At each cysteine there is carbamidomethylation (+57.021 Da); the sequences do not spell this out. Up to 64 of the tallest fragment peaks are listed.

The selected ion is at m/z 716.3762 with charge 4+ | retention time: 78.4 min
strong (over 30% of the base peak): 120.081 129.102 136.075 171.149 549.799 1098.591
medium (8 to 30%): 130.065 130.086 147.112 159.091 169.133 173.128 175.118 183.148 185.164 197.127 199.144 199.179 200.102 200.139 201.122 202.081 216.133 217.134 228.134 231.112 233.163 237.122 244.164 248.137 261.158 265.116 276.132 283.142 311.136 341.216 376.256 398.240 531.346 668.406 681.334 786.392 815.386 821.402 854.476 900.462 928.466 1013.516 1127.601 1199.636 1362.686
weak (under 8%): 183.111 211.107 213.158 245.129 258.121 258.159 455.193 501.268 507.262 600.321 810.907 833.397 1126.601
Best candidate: VVTQDKDINIVQFYTPFGEHLGTLK, near certain, 99%
Modified residues: none
Elemental formula: C132H204N32O39
Calculated mass: 2861.4963 Da
Matched intensity: 69%
Observed mass: 2861.476 Da
Assignments:
y1+ +K: 147.112
y5+: 531.346
y6+ +H: 668.406
y8+ +GE: 854.476
y9++ +F: 501.268
y10+ +P: 1098.591
y10++: 549.799
y11+ +T: 1199.636
y11++: 600.321
y12+ +Y: 1362.686
b2+ +VV: 199.144
b7+: 786.392
b9+ +IN: 1013.516
b9++: 507.262
b10+ +I: 1126.601
y1-H2O+: 129.102
y1-NH3+: 130.086
y4-NH3++: 201.122
y14-NH3++: 810.907
a2+: 171.149
internal-IV-CO: 185.164
internal-IN-CO: 200.139
internal-IV: 213.158
internal-PF-CO: 217.134
internal-IN: 228.134
internal-YT-CO: 237.122
internal-PF: 245.129
internal-QF-CO: 248.137
internal-YT: 265.116
internal-QF: 276.132
internal-FY-CO: 283.142
internal-FY: 311.136
internal-INI: 341.216
internal-PFGEHL: 681.334
immonium F: 120.081
immonium Y: 136.075

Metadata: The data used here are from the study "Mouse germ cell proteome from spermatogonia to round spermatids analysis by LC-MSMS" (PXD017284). The sample was prepared from Mus musculus. Sample conditions: material: male germ cells; fraction: fraction 4. Enzyme used for proteolysis: trypsin. Tandem mass spectra were obtained on Q Exactive HF by means of HCD fragmentation.